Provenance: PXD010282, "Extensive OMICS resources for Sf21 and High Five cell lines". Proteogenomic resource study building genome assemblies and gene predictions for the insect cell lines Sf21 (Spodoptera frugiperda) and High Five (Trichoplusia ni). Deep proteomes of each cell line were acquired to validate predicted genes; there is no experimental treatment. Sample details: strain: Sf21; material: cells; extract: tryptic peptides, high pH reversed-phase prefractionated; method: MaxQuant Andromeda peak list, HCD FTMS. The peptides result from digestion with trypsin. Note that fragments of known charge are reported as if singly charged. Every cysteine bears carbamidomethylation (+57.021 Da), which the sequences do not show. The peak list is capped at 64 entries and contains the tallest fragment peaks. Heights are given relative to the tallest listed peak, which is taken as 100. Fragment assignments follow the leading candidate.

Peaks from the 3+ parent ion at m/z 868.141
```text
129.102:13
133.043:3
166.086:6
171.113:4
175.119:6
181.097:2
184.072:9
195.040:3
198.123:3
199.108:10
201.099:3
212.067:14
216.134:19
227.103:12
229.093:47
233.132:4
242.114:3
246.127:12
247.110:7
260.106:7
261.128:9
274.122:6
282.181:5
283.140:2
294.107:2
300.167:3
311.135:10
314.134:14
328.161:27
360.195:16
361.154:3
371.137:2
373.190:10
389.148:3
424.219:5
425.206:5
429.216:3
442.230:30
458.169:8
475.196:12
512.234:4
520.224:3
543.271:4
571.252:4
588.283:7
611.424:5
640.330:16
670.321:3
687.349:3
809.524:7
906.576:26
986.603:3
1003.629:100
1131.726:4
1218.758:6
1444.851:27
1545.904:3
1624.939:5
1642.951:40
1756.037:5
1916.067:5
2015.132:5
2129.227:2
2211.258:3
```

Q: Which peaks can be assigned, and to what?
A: 175.119 = y1 | 611.424 = y5 | 809.524 = y7 | 906.576 = y8 | 1003.629 = y9 | 1131.726 = y10 | 1218.758 = y11 | 1444.851 = y13 | 1545.904 = y14 | 1642.951 = y15 | 1756.037 = y16 | 1916.067 = y17 | 2015.132 = y18 | 229.093 = b2 | 328.161 = b3 | 475.196 = b4 | 588.283 = b5 | 687.349 = b6 | 986.603 = y9-NH3 | 1624.939 = y15-H2O | 2211.258 = y20-CH4SO | 212.067 = b2-NH3 | 311.135 = b3-NH3 | 458.169 = b4-NH3 | 571.252 = b5-NH3 | 670.321 = b6-NH3 | 201.099 = a2 | 300.167 = a3 | 171.113 = PT-CO internal | 181.097 = PT-H2O internal | 198.123 = SK-H2O internal | 199.108 = PT internal | 216.134 = SK internal | 227.103 = PE internal | 233.132 = M[+15.9949]L-CO internal | 246.127 = CI-CO internal | 247.110 = VM[+15.9949] internal | 260.106 = VC internal | 261.128 = M[+15.9949]L internal | 274.122 = CI internal | 314.134 = PES internal | 360.195 = VM[+15.9949]L internal | 361.154 = NVM[+15.9949] internal | 373.190 = LVC internal | 425.206 = PTPE internal | 442.230 = PESK internal | 512.234 = PTPES internal | 520.224 = M[+15.9949]LVC internal | 640.330 = PTPESK internal | 133.043 = immonium C(cam)

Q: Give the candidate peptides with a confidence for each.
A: NNVM[+15.9949]LVCIPTPESKPPPTPILIR
Chance of being right: 0.99

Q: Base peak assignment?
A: For m/z 1003.629, the assignment is y9: the last 9 residues (PPPTPILIR), charge 1+.

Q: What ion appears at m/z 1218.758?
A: What appears at m/z 1218.758 is y11, namely the last 11 residues (SKPPPTPILIR), charge 1+.

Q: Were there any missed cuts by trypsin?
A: Zero missed sites.